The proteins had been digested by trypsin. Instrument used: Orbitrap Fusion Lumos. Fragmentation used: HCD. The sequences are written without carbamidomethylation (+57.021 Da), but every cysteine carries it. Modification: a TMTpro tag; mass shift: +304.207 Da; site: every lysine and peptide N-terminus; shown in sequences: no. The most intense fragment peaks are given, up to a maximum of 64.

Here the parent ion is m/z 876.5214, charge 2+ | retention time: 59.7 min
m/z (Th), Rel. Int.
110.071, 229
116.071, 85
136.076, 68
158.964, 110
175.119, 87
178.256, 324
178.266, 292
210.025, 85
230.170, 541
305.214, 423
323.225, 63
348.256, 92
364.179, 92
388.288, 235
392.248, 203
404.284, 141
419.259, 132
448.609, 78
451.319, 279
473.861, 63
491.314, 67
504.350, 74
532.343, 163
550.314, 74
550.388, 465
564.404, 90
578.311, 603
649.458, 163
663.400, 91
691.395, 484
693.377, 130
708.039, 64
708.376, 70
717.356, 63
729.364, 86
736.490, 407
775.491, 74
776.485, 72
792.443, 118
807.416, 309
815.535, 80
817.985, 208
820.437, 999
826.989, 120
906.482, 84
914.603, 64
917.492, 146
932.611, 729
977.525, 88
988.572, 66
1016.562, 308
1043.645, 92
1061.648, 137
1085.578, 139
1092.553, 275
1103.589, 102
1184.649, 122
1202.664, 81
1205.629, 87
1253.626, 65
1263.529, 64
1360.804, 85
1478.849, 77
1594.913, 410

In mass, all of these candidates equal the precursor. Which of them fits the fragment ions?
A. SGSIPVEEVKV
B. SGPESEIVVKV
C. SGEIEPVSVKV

C, namely SGEIEPVSVKV.

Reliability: 0.99
Peak identities: whole tag 305.214, b1 392.248, a3 550.314, y2 550.388, b3 578.311, y3 649.458, a4 663.400, b4 691.395, y4 736.490, a5 792.443, internal PVSVK 815.535, b10²⁺ 817.985, b5 820.437, y6-H2O 914.603, b6 917.492, y6 932.611, a7 988.572, b7 1016.562, y7-H2O 1043.645, y7 1061.648, b8-H2O 1085.578, b8 1103.589, b9-H2O 1184.649, b9 1202.664, y10 1360.804